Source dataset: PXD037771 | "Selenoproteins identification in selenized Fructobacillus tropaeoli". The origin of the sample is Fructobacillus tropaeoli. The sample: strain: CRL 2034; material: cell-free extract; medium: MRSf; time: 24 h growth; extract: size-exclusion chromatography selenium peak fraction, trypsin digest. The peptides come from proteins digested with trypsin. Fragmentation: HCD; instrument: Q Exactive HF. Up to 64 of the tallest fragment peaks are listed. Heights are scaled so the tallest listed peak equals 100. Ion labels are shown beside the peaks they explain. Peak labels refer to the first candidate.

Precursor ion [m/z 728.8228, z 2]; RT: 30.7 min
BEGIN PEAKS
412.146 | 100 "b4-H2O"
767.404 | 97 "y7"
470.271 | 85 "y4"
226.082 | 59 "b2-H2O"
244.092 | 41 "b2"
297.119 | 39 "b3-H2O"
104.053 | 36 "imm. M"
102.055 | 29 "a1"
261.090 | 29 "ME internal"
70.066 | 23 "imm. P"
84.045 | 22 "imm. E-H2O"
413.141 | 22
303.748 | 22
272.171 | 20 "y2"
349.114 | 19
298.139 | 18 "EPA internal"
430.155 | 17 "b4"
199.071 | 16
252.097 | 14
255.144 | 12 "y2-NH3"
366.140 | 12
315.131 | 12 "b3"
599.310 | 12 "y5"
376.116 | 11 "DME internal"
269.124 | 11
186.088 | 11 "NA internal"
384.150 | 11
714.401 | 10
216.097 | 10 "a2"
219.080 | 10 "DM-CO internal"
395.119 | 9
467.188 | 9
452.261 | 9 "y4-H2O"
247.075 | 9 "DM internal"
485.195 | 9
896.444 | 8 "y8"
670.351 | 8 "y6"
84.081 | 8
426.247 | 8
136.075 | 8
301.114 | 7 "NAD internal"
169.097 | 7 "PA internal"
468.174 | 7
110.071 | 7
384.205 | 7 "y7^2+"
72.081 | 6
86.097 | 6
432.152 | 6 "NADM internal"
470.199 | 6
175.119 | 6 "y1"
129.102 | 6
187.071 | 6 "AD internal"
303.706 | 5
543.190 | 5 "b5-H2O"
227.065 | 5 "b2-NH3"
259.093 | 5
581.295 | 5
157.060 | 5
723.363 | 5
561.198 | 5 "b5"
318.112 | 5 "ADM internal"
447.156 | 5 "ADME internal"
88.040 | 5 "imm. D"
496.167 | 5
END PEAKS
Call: ENADMEPAEPTPR - 0.99
Theoretical neutral mass: 1455.6300 Da; Precursor error: +0.7 ppm; Matched intensity: 76%; Backbone bonds with an ion: 10 of 12; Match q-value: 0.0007; Measured neutral mass: 1455.631 Da